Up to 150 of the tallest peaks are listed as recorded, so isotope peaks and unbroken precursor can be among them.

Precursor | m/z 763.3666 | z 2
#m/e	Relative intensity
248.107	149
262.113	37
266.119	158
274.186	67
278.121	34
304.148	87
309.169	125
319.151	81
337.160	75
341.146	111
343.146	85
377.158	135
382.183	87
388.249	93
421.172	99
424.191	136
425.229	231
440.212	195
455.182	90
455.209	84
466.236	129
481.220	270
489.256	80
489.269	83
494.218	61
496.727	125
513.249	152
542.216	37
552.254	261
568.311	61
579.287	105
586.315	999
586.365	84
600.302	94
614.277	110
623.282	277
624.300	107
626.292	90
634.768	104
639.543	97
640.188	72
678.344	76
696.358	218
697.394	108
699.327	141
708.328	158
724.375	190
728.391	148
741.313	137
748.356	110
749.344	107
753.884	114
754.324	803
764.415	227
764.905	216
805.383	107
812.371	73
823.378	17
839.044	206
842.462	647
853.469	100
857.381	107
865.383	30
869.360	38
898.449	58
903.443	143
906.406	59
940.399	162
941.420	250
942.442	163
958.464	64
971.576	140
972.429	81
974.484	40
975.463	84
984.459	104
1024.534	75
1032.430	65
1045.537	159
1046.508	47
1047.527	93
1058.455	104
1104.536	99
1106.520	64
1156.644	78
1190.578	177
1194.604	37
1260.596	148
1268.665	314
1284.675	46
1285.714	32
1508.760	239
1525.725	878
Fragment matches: 489.269 is y5; 586.315 is y6 +P; 903.443 is y8 +MW; 974.484 is y9 +A; 1260.596 is y13; 699.327 is y14^2 +H; 266.119 is b3 +AGH; 337.160 is b4 +A; 424.191 is b5 +S; 481.220 is b6 +G; 552.254 is b7 +A; 623.282 is b8 +A; 754.324 is b9 +M; 940.399 is b10 +W; 568.311 is y6-18; 319.151 is b4-18; 341.146 is int(PGAD); 440.212 is int(PGADV)
Top candidate: AGHASGAAMWPGADVK
Probability correct: 0.99
Not ruled out: none in contention
Theoretical neutral mass: 1524.7143 Da | Precursor mass error: +2.8 ppm | Intensity explained: 30% | Bonds covered: 10 of 15 | From protein: Ectonucleotide pyrophosphatase/phosphodiesterase family member 5 (Enpp5, Q9EQG7) | Position in protein: 130-145 | Taxon: Mus musculus | Observed mass: 1524.719 Da

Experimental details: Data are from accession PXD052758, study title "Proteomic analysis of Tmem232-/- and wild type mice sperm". organism=Mus musculus. Proteolytic enzyme: trypsin. The measurements were made on timsTOF Pro. Where isotope peaks gave a fragment's charge, it was converted to its singly charged m/z.